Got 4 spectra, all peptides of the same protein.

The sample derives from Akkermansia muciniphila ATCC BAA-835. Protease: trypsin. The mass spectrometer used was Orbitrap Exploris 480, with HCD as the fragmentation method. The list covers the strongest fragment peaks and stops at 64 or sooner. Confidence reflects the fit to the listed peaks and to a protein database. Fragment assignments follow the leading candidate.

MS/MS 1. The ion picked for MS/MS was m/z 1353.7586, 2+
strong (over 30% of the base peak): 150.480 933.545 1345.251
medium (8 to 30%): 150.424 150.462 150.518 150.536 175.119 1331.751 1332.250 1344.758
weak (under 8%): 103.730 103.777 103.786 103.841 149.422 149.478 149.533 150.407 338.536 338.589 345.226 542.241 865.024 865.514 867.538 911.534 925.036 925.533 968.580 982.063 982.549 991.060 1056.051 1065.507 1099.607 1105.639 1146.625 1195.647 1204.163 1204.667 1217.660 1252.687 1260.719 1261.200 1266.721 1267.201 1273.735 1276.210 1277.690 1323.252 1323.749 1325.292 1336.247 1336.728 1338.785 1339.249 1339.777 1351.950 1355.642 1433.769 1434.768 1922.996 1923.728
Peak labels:
| m/z | ion |
|---|---|
| 175.119 | y(1) |
| 345.226 | y(3) |
| 865.024 | y(17)++ |
| 867.538 | y(9) |
| 925.036 | y(18)-NH3++ |
| 925.533 | y(18)-NH3++ isotope |
| 933.545 | y(18)++ |
| 968.580 | y(10) |
| 982.063 | y(19)-H2O++ |
| 982.549 | y(19)-NH3++ |
| 991.060 | y(19)++ |
| 1065.507 | b(10) |
| 1105.639 | y(11) |
| 1146.625 | y(22)-H2O++ |
| 1195.647 | y(23)-NH3++ |
| 1204.163 | y(23)++ |
| 1204.667 | y(23)++ isotope |
| 1260.719 | y(24)++ |
| 1266.721 | b(25)++ |
| 1273.735 | y(13) |
| 1277.690 | b(12) |
| 1344.758 | prec-H2O++ |
| 1345.251 | prec-NH3++ |
| 1433.769 | b(13) |
| 1434.768 | b(13) isotope |
Possible peptides:
1. VSLPLSEDHSVLRPAHTPGLIAAAVR, probability 99%

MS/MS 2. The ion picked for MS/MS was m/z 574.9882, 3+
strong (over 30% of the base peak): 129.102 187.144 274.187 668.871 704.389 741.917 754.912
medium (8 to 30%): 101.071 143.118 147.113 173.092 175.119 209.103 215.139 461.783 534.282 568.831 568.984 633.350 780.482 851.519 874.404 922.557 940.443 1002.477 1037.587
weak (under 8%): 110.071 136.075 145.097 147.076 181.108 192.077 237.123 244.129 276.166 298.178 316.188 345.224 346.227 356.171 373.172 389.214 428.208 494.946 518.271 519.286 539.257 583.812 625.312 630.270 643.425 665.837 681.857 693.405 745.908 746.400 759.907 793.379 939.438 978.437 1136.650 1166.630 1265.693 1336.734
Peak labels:
| m/z | ion |
|---|---|
| 101.071 | Imm-Q |
| 110.071 | Imm-H |
| 129.102 | y(1)-H2O |
| 145.097 | internal-TA-CO |
| 147.113 | y(1) |
| 173.092 | internal-TA |
| 181.108 | internal-AH-CO |
| 187.144 | a(2) |
| 209.103 | internal-AH |
| 215.139 | b(2) |
| 244.129 | internal-TAA |
| 298.178 | b(3)-H2O |
| 316.188 | b(3) |
| 373.172 | internal-TAAE |
| 461.783 | y(8)++ |
| 568.831 | y(10)++ |
| 568.984 | prec-H2O+++ |
| 633.350 | y(11)++ |
| 643.425 | y(5) |
| 668.871 | y(12)++ |
| 704.389 | y(13)++ |
| 745.908 | y(14)-H2O++ |
| 746.400 | y(14)-NH3++ |
| 754.912 | y(14)++ |
| 780.482 | y(6) |
| 851.519 | y(7) |
| 922.557 | y(8) |
| 1037.587 | y(9) |
| 1136.650 | y(10) |
| 1265.693 | y(11) |
| 1336.734 | y(12) |
Possible peptides:
1. TLTAAEVDAAHQRVLK, probability 99%

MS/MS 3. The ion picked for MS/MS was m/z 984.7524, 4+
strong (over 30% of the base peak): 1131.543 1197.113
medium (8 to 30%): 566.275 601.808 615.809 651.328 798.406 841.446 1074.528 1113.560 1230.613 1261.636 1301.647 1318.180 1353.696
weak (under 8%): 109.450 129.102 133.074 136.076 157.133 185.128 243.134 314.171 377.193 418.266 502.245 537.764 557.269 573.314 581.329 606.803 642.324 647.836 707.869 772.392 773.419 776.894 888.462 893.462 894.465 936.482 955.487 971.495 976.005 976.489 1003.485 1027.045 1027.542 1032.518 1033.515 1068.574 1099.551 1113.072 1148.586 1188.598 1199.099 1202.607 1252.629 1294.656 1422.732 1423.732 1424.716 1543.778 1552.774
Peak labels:
| m/z | ion |
|---|---|
| 129.102 | y(1)-H2O |
| 136.076 | Imm-Y |
| 157.133 | internal-AL-CO |
| 185.128 | internal-AL |
| 243.134 | internal-LE |
| 314.171 | internal-ALE |
| 377.193 | b(3) |
| 418.266 | y(4) |
| 502.245 | b(9)++ |
| 537.764 | b(10)++ |
| 557.269 | b(11)-H2O++ |
| 566.275 | b(11)++ |
| 573.314 | b(5) |
| 581.329 | y(5) |
| 606.803 | b(12)-H2O++ |
| 615.809 | b(12)++ |
| 647.836 | y(11)++ |
| 651.328 | b(13)++ |
| 707.869 | b(14)++ |
| 772.392 | b(15)++ |
| 798.406 | y(21)+++ |
| 841.446 | y(7) |
| 888.462 | b(8) |
| 955.487 | y(8) |
| 1003.485 | b(9) |
| 1027.045 | y(17)++ |
| 1027.542 | y(17)++ isotope |
| 1032.518 | b(29)+++ |
| 1068.574 | y(9) |
| 1074.528 | b(10) |
| 1113.072 | y(19)++ |
| 1131.543 | b(11) |
| 1148.586 | y(20)++ |
| 1188.598 | y(21)-NH3++ |
| 1197.113 | y(21)++ |
| 1230.613 | b(12) |
| 1252.629 | y(22)-H2O++ |
| 1261.636 | y(22)++ |
| 1294.656 | y(11) |
| 1301.647 | b(13) |
| 1318.180 | y(23)++ |
| 1353.696 | y(24)++ |
| 1422.732 | y(12) |
| 1423.732 | y(12) isotope |
| 1543.778 | b(15) |
Possible peptides:
1. GYRPVSIDDAGVALEPAGDFVRLDQPELNPYYTAVK, probability 99%

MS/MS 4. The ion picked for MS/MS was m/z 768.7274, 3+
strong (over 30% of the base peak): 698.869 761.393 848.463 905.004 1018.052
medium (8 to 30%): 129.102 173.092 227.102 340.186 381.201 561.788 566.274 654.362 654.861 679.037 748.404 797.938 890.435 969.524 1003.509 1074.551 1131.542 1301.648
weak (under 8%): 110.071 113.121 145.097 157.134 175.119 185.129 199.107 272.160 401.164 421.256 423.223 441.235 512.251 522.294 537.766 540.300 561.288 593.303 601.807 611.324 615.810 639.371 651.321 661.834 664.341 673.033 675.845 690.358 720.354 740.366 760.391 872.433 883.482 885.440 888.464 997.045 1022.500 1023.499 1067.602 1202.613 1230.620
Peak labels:
| m/z | ion |
|---|---|
| 175.119 | y(1) |
| 340.186 | internal-LEP |
| 381.201 | y(7)++ |
| 421.256 | y(3) |
| 537.766 | b(10)++ |
| 566.274 | b(11)++ |
| 593.303 | y(5) |
| 615.810 | b(12)++ |
| 651.321 | b(13)++ |
| 664.341 | y(6) |
| 698.869 | b(14)-H2O++ |
| 761.393 | y(7) |
| 872.433 | y(8)-H2O |
| 888.464 | b(8) |
| 890.435 | y(8) |
| 1074.551 | y(10) |
| 1131.542 | b(11) |
| 1202.613 | a(12) |
| 1230.620 | b(12) |
| 1301.648 | b(13) |
Possible peptides:
1. GYRPVSIDDAGVALEPAGDFVR, probability 99%

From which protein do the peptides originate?
Phenylalanine--tRNA ligase beta subunit (pheT, B2UP38).

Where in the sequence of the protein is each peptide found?
GYRPVSIDDAGVALEPAGDFVR (186-207), GYRPVSIDDAGVALEPAGDFVRLDQPELNPYYTAVK (186-221), VSLPLSEDHSVLRPAHTPGLIAAAVR (576-601), TLTAAEVDAAHQRVLK (812-827).

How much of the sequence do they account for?
Sequence coverage: 78/839 residues, 9%.